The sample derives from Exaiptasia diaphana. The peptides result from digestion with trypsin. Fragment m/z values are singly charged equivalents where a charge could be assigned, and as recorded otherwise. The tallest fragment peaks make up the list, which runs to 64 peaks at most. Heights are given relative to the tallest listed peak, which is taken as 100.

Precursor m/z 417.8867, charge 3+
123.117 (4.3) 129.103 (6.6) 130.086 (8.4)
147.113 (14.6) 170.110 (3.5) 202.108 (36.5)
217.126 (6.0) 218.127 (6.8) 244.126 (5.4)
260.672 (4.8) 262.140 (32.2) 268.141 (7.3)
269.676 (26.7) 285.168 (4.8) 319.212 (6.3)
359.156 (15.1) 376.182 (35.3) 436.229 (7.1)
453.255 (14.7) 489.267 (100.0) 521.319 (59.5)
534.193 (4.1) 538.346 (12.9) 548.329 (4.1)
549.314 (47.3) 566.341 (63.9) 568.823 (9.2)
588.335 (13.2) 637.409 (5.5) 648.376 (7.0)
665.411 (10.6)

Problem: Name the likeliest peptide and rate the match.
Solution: QRVS[+79.9663]LVLNDK
P(correct): 0.99

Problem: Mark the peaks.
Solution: {"y1 +K": 147.113, "y2 +D": 262.140, "y3 +N": 376.182, "y4 +L": 489.267, "y5 +V": 588.335, "b2 +QR": 285.168, "y1-H2O": 129.103, "y1-NH3": 130.086, "y2-H2O": 244.126, "y3-NH3": 359.156, "b2-NH3": 268.141, "b4-H3PO4": 453.255, "b5-H3PO4": 566.341, "b6-H3PO4": 665.411}

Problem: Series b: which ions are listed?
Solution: b2.